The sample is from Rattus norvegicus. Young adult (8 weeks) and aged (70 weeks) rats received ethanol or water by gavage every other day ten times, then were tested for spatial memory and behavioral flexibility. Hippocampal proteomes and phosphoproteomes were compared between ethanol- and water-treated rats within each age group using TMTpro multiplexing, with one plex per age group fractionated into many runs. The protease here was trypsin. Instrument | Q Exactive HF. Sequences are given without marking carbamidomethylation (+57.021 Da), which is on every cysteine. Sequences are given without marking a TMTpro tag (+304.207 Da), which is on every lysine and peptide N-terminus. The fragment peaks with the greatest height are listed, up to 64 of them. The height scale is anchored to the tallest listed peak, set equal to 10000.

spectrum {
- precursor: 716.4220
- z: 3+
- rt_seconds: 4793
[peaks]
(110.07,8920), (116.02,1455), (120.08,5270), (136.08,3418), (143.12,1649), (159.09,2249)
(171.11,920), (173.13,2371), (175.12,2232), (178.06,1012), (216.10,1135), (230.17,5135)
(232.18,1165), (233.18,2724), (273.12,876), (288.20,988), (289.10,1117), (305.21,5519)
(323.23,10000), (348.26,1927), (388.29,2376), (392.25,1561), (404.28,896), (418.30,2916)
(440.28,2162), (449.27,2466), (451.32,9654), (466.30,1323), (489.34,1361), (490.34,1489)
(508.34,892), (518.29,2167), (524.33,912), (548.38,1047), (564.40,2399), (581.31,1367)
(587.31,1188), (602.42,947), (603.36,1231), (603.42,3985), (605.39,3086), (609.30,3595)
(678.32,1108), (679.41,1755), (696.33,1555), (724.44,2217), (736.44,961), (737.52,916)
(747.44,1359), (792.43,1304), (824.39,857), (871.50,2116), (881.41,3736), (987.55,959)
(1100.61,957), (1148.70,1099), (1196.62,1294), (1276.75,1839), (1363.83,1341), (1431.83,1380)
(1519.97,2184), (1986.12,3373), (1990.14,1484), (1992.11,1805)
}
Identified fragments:
  451.32 y1
  564.40 y2
  724.44 y3
  871.50 y4
  1100.61 y6
  737.52 b1
  524.33 b3(2+)
  1148.70 b4
  1276.75 b5
  792.43 b7(2+)
  120.08 imm F
  136.08 imm Y
  305.21 whole tag
First choice: KYFTQFCIK
Confidence: 0.99
Elemental formula: C83[13C]21H162N16[15N]6O23S; Error: +0.5 ppm; Share of listed intensity explained: 26%; Cleavages seen: 7 of 8; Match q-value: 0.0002; Order taken from the database: Y2-F3